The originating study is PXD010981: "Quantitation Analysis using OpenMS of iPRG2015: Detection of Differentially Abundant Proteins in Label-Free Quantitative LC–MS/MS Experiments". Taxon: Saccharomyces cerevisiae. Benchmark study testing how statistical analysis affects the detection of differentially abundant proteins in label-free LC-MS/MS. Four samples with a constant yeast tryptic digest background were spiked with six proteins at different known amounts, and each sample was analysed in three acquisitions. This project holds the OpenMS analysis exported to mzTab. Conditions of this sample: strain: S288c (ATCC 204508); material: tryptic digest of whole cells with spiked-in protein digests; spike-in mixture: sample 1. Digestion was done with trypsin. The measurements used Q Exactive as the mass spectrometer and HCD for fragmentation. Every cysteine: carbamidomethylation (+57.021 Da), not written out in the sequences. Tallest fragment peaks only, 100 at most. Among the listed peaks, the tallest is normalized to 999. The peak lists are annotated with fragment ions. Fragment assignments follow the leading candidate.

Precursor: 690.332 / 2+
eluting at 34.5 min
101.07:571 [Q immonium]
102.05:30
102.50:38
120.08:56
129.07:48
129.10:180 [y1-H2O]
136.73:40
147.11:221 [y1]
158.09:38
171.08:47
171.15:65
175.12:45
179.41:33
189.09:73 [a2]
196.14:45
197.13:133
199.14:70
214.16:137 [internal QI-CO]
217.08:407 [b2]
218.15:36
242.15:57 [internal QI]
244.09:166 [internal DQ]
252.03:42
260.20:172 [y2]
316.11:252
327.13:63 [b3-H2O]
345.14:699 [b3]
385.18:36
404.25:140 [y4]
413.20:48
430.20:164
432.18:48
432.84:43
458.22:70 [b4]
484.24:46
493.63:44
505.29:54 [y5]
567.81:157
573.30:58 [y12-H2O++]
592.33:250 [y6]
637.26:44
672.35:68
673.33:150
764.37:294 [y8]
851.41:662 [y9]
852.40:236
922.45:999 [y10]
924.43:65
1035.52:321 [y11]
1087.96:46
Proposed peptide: TDQIASGDSTGSIK
How sure: almost certain, 99%
Modifications: none | Chemical formula: C55H94N16O25 | Calculated mass: 1378.6576 Da | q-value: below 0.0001 | Protein: U3 small nucleolar RNA-associated protein 4 (UTP4, Q06679) | Order not shown by the fragments: T1-D2, G7-D8, G11-S12